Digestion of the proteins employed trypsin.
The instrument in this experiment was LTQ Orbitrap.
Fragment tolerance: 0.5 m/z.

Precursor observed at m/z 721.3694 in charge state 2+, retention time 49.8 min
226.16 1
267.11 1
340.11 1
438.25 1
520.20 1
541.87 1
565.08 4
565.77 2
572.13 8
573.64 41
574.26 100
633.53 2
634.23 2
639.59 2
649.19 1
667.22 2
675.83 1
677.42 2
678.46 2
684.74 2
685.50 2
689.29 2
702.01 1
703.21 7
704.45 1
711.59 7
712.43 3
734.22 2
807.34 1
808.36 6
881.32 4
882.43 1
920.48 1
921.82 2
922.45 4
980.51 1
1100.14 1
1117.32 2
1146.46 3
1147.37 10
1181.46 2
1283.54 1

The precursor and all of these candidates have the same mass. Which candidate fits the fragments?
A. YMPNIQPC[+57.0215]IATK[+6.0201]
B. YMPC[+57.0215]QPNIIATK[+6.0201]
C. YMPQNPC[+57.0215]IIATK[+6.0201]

C

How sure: 0.99
Fragment assignments:
711.59,y(6)+
808.36,y(7)+ +P
922.45,y(8)+ +N
1147.37,y(10)+ +PQ
574.26,y(10)++
639.59,y(11)++ +M
703.21,a(6)+